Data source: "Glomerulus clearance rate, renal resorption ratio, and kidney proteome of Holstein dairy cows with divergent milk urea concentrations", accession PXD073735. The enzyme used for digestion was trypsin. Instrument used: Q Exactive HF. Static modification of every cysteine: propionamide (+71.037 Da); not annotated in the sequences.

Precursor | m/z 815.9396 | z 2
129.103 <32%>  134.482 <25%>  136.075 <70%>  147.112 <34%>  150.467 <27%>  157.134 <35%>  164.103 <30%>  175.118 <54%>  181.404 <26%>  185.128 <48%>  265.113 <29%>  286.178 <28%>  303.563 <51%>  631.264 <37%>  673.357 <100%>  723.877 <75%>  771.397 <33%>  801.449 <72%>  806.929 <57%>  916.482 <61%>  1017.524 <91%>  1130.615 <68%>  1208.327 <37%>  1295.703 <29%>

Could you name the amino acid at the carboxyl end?
Arginine (R).

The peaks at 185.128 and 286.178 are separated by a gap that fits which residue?
A residue mass of 101.048, that of threonine (T), matches the observed gap of 101.050.

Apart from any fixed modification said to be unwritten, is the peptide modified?
No, nothing to report.

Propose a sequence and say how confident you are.
ALTSQLTDKELAQGR
Match confidence: 99%

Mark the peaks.
a(2) = 157.13 | y(1) = 175.12 | b(2) = 185.13 | b(3) = 286.18 | y(6) = 673.36 | y(13) 2+ = 723.88 | y(7) = 801.45 | precursor-H2O 2+ = 806.93 | y(8) = 916.48 | y(9) = 1017.52 | y(10) = 1130.62

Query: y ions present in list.
y1, y6, y7, y8, y9, y10 and y13.

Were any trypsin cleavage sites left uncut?
Yes, 1; the enzyme did not cut after K9.